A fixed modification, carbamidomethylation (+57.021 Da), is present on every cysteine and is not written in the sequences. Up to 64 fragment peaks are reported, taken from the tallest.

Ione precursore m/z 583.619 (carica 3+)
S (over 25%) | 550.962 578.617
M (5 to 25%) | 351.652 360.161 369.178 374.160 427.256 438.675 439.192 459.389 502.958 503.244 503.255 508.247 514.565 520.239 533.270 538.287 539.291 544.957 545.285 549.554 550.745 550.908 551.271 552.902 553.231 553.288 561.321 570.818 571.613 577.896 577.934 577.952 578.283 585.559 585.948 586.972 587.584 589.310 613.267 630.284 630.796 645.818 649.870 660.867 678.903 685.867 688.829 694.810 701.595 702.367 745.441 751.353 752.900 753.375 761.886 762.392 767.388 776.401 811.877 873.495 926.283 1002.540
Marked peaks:
b6++ 374.160
prec-H3PO4+++ 550.962
y5+ 561.321
b11++ 630.284
b12-H3PO4++ 645.818
y12-H2O++ 660.867
b12++ 694.810
b13-H3PO4++ 702.367
y7+ 745.441
b13++ 751.353
y14-H3PO4++ 761.886
y14-H3PO4++ isotope 762.392
y8+ 873.495
y9+ 1002.540
Rank 1: KDS[+79.9663]KAHEQALAELTK (99%)
Modified residues: phosphorylation on S3
Theoretical neutral mass: 1747.8506 Da
Explained intensity: 37%
Bond coverage: 7 of 14
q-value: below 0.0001
Protein match: Superkiller complex protein 2 (SKIC2, Q15477)
Protein positions: 777-791
Neutral mass: 1747.835 Da
Residues whose order the peaks leave open: K1-H6, A9-L10, T14-K15

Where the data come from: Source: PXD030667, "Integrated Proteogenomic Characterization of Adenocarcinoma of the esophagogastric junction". The sample is from Homo sapiens. Digest: trypsin. MS used: autoflex.